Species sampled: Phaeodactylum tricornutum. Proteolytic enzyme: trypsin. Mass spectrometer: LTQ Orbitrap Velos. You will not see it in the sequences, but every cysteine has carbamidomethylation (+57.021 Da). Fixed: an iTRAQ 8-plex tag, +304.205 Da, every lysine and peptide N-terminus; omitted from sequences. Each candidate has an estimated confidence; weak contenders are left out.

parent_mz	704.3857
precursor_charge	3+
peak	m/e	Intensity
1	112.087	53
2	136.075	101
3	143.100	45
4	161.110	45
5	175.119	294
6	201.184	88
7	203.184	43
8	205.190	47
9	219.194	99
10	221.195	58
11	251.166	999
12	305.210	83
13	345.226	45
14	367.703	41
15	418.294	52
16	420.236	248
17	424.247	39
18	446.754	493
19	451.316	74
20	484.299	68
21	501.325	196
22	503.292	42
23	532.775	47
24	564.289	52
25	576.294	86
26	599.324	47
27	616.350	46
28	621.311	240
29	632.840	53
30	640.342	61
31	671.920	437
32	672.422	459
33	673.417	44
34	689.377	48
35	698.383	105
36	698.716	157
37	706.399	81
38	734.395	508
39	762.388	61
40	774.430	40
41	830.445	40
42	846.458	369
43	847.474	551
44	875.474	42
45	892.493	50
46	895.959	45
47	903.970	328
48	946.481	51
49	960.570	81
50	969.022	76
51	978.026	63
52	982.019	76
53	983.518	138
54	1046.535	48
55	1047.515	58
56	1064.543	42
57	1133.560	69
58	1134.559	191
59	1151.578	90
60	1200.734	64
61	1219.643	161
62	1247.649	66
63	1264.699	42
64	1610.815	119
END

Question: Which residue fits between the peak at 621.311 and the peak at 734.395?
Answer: The two peaks differ by 113.084; this matches leucine or isoleucine (L/I), residue mass 113.084.

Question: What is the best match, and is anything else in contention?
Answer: DGSGLLISGDLYDGIRR 99%

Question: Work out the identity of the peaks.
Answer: {"R-NH3 immonium": 112.087, "Y immonium": 136.075, "y(1)": 175.119, "y(4)^2": 251.166, "intact tag": 305.210, "b(1)": 420.236, "y(7)^2": 446.754, "y(4)-NH3": 484.299, "y(4)": 501.325, "y(9)^2": 532.775, "b(3)": 564.289, "y(10)^2": 576.294, "y(5)-NH3": 599.324, "y(5)": 616.350, "b(4)": 621.311, "y(11)^2": 632.840, "y(12)^2": 689.377, "prec-H2O^3": 698.383, "prec-NH3^3": 698.716, "a(5)": 706.399, "b(5)": 734.395, "y(6)-NH3": 762.388, "y(14)^2": 774.430, "y(16)^2": 846.458, "b(6)": 847.474, "y(7)-NH3": 875.474, "y(7)": 892.493, "b(7)": 960.570, "b(16)^2": 969.022, "y(9)-H2O": 1046.535, "y(9)-NH3": 1047.515, "y(9)": 1064.543, "y(10)-H2O": 1133.560, "y(10)-NH3": 1134.559, "y(10)": 1151.578, "b(10)": 1219.643, "y(11)-NH3": 1247.649, "b(13)": 1610.815}

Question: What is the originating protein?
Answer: amino-acid N-acetyltransferase (PHATRDRAFT_10902, B7FUP3), residues 319 to 335.

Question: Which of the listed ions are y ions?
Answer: y1, y4, y5, y7, y9, y10, y11, y12, y14 and y16.

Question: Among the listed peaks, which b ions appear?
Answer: b1, b3, b4, b5, b6, b7, b10, b13 and b16.